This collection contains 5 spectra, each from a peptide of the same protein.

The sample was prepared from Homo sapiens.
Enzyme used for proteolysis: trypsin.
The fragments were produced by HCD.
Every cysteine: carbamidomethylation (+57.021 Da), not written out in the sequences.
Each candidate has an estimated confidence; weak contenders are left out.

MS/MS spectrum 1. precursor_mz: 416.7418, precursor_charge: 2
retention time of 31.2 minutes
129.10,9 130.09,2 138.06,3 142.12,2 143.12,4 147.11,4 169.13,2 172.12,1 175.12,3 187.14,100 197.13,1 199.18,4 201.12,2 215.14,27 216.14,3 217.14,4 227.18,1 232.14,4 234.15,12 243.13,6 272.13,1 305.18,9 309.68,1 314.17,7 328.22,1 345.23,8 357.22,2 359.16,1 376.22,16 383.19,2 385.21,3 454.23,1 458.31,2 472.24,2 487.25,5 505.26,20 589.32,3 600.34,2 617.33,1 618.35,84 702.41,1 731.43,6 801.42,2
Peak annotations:
| m/z | ion |
|---|---|
| 147.11 | y1 |
| 234.15 | y2 |
| 305.18 | y3 |
| 376.22 | y4 |
| 505.26 | y5 |
| 618.35 | y6 |
| 309.68 | y6 2+ |
| 731.43 | y7 |
| 215.14 | b2 |
| 328.22 | b3 |
| 129.10 | y1-H2O |
| 130.09 | y1-NH3 |
| 487.25 | y5-H2O |
| 600.34 | y6-H2O |
| 357.22 | y7-H2O 2+ |
| 197.13 | b2-H2O |
| 187.14 | a2 |
| 199.18 | int. LL-CO |
| 227.18 | int. LL |
| 243.13 | int. LE |
| 272.13 | int. EAA |
| 314.17 | int. LEA |
| 359.16 | int. EAAS |
| 385.21 | int. LEAA |
| 216.14 | b2 13C |
Putative IDs:
#1 TLLEAASK 99%

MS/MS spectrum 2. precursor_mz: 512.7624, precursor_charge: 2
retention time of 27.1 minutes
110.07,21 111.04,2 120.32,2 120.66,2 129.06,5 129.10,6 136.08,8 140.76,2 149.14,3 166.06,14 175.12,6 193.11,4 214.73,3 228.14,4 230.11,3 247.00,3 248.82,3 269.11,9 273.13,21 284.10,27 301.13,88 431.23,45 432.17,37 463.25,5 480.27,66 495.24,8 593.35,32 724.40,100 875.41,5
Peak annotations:
| m/z | ion |
|---|---|
| 175.12 | y1 |
| 480.27 | y4 |
| 593.35 | y5 |
| 724.40 | y6 |
| 431.23 | y7 2+ |
| 301.13 | b2 |
| 432.17 | b3 |
| 273.13 | b4 2+ |
| 463.25 | y4-NH3 |
| 269.11 | int. HM |
| 110.07 | imm(H) |
| 136.08 | imm(Y) |
Putative IDs:
#1 YHMLPHAR 99%

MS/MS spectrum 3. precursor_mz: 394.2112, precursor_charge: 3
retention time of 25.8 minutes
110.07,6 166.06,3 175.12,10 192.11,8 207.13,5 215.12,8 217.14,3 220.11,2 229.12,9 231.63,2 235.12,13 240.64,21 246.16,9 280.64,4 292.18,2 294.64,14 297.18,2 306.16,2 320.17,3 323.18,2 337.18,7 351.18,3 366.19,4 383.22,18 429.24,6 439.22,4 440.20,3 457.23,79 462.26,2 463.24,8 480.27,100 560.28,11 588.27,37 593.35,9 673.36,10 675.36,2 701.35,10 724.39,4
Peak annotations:
| m/z | ion |
|---|---|
| 175.12 | y1 |
| 246.16 | y2 |
| 383.22 | y3 |
| 192.11 | y3 2+ |
| 480.27 | y4 |
| 240.64 | y4 2+ |
| 593.35 | y5 |
| 297.18 | y5 2+ |
| 724.39 | y6 |
| 320.17 | b2 |
| 457.23 | b3 |
| 229.12 | b3 2+ |
| 588.27 | b4 |
| 294.64 | b4 2+ |
| 701.35 | b5 |
| 351.18 | b5 2+ |
| 366.19 | y3-NH3 |
| 462.26 | y4-H2O |
| 463.24 | y4-NH3 |
| 439.22 | b3-H2O |
| 440.20 | b3-NH3 |
| 220.11 | b3-H2O 2+ |
| 292.18 | a2 |
| 429.24 | a3 |
| 560.28 | a4 |
| 673.36 | a5 |
| 207.13 | int. PH-CO |
| 235.12 | int. PH |
| 306.16 | int. PHA |
| 110.07 | imm(H) |
Putative IDs:
#1 RYHMLPHAR 99%

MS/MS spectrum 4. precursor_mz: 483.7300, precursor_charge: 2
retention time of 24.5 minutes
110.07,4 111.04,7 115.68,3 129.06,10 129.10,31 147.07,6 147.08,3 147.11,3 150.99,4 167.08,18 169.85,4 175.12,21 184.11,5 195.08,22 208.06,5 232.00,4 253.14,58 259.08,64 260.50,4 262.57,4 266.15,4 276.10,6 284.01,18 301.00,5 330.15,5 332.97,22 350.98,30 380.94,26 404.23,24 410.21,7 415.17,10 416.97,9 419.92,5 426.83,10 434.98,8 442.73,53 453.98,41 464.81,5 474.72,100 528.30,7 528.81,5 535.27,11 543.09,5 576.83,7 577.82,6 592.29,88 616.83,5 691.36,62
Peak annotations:
| m/z | ion |
|---|---|
| 175.12 | y1 |
| 404.23 | y3 |
| 535.27 | y4 |
| 592.29 | y5 |
| 691.36 | y6 |
| 276.10 | b2 |
| 259.08 | b2-NH3 |
| 415.17 | b4-NH3 |
| 474.72 | parent-H2O 2+ |
Putative IDs:
#1 QM(ox)VGMTQR 99%

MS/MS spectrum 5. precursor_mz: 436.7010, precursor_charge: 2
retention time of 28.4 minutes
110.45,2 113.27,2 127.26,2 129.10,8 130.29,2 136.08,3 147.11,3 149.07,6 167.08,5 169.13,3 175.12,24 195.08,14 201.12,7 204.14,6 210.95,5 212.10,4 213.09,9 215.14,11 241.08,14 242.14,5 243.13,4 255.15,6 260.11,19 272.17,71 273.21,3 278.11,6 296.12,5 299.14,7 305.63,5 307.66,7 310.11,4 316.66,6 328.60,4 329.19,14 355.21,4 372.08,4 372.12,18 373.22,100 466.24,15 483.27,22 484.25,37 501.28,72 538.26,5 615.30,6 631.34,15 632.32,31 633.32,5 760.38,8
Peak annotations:
| m/z | ion |
|---|---|
| 175.12 | y1 |
| 272.17 | y2 |
| 373.22 | y3 |
| 501.28 | y4 |
| 632.32 | y5 |
| 316.66 | y5 2+ |
| 241.08 | b2 |
| 372.12 | b3 |
| 255.15 | y2-NH3 |
| 355.21 | y3-H2O |
| 483.27 | y4-H2O |
| 484.25 | y4-NH3 |
| 242.14 | y4-H2O 2+ |
| 615.30 | y5-NH3 |
| 307.66 | y5-H2O 2+ |
| 213.09 | a2 |
| 260.11 | int. MQ |
Putative IDs:
#1 (pyro)-QEMQTPR 99%

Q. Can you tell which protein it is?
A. Kelch-like protein 29 (KLHL29, Q96CT2).

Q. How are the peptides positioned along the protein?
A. TLLEAASK (406-413), RYHMLPHAR (558-566), YHMLPHAR (559-566), QEMQTPR (567-573), QMVGMTQR (593-600).

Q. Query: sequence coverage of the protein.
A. Coverage by residue: 32 of 875 (4%).